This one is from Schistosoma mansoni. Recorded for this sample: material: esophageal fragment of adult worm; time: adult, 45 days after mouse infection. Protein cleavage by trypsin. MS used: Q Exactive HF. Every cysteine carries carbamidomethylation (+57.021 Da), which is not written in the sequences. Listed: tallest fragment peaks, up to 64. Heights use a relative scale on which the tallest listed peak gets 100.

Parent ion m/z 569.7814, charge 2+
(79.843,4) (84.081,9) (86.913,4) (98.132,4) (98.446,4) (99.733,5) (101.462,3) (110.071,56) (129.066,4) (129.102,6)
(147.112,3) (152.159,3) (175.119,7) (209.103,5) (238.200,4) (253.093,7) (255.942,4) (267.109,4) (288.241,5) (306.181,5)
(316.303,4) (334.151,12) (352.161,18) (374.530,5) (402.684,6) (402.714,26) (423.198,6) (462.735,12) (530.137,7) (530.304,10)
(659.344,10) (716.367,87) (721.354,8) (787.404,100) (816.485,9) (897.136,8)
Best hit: VDHAGELGANR (99%)
Chemical formula: C46H75N17O17; Intensity explained: 70%; Cleavages seen: 6 of 10; Protein: 5-demethoxyubiquinone hydroxylase, mitochondrial (G4VRU9); Position in protein: 19-29; Order not fixed by the main ion series: V1-D2, L7-N10
Ion assignments:
110.071	imm. H
129.066	internal AG
175.119	y_1
209.103	internal HA
253.093	internal DH
334.151	b_3-H2O
352.161	b_3
423.198	b_4
462.735	y_9(2+)
530.304	y_5
659.344	y_6
716.367	y_7
787.404	y_8